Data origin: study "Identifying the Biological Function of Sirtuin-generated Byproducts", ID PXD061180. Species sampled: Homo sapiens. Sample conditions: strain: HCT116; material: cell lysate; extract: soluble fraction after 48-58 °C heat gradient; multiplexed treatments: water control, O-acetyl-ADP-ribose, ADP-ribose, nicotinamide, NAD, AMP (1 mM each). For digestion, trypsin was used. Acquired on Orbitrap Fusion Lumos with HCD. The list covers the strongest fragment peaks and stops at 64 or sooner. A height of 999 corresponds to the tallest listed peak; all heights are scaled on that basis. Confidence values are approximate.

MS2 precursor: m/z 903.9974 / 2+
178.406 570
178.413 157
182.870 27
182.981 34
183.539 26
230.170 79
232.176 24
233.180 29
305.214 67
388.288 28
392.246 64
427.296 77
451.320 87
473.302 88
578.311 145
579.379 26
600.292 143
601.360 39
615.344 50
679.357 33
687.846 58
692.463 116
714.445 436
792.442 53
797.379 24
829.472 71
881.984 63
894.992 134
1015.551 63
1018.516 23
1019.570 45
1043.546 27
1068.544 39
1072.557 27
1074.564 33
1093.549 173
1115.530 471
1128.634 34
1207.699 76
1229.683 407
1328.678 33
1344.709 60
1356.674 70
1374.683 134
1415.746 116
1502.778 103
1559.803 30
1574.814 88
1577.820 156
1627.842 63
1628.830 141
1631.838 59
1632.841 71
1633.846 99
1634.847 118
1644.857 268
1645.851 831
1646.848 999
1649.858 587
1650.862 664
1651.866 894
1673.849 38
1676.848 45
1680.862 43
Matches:
  (+304.21)-SADTLWDIQK(+304.21) and a sodium ion in place of a proton (+21.982 Da), position not fixed by the fragments, fairly high
Protein match: L-lactate dehydrogenase B chain (LDHB, P07195)
Protein positions: 320-329
Species: Homo sapiens
Interpreted peaks: whole tag (305.214), b1 (392.246), y1 (451.320), b3 (578.311), y2 (579.379), y7++ (615.344), b4 (679.357), y3 (692.463), b5 (792.442), y4 (829.472), prec-H2O++ (894.992), y5 (1015.551), b7 (1115.530), y6 (1128.634), y7 (1229.683), a9 (1328.678), y8 (1344.709), b9 (1356.674), y9 (1415.746)